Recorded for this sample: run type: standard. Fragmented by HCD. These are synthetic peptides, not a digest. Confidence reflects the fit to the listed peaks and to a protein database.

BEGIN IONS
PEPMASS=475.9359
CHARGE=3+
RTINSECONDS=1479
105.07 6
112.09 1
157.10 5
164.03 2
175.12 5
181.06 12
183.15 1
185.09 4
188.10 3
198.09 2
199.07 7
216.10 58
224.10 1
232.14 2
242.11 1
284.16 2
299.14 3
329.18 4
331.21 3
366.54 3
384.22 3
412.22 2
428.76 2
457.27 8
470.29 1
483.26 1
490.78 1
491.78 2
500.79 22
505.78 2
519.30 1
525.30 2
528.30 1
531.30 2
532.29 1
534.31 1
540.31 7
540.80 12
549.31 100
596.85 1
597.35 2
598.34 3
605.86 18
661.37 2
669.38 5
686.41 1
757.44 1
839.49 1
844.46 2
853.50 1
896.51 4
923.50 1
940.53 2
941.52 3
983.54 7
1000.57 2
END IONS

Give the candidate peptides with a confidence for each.
SQLPSGGLAQRVGR
Posterior probability: 99%

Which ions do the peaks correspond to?
112.09 = Imm-R-17; 157.10 = int. VG; 175.12 = y1; 185.09 = int. PS; 188.10 = a2; 198.09 = b2-18; 199.07 = b2-17; 216.10 = b2; 224.10 = int. PSG-18; 232.14 = y2; 242.11 = int. PSG; 299.14 = int. PSGG; 329.18 = b3; 331.21 = y3; 366.54 = y11^3+; 412.22 = int. PSGGL; 428.76 = y8^2+; 457.27 = y9^2+; 470.29 = y4-17; 483.26 = int. PSGGLA; 491.78 = y10-18^2+; 500.79 = y10^2+; 540.31 = y11-18^2+; 540.80 = y11-17^2+; 549.31 = y11^2+; 596.85 = y12-18^2+; 597.35 = y12-17^2+; 598.34 = y5-17; 605.86 = y12^2+; 661.37 = y13-17^2+; 669.38 = y6-17; 686.41 = y6; 839.49 = y8-17; 896.51 = y9-17; 983.54 = y10-17; 1000.57 = y10